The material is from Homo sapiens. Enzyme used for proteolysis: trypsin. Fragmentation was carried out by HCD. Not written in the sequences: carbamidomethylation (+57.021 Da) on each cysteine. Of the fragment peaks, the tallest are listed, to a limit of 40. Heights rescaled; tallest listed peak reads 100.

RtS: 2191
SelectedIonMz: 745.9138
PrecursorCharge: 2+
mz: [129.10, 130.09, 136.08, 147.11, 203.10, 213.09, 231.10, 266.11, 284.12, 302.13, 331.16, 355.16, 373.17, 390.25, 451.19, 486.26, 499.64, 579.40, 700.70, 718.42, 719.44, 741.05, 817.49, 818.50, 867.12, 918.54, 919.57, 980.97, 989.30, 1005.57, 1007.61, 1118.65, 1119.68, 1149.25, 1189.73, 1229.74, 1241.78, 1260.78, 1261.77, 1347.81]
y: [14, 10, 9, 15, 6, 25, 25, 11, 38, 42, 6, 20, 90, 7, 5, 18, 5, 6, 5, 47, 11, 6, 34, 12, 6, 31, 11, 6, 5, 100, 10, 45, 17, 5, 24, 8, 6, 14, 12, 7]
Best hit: (ac)-TSAALSTVGSAISRK, high
Modified residues: acetylation on the N-terminus | Calculated mass: 1489.8100 Da | Matched intensity: 73% | Backbone bonds with an ion: 9 of 14 | Protein match: Tumor protein D54 (TPD52L2, O43399) | Protein positions: 140-154 | Precursor neutral mass: 1489.813 Da | Order not shown by the fragments: T1-S2, G9-I12, S13-R14
Annotated peaks: y1 = 147.11 | y3 = 390.25 | y7 = 718.42 | y8 = 817.49 | y9 = 918.54 | y10 = 1005.57 | y11 = 1118.65 | b2 = 231.10 | b3 = 302.13 | b4 = 373.17 | b5 = 486.26 | y1-H2O = 129.10 | y1-NH3 = 130.09 | b2-H2O = 213.09 | b3-H2O = 284.12 | b4-H2O = 355.16 | a2 = 203.10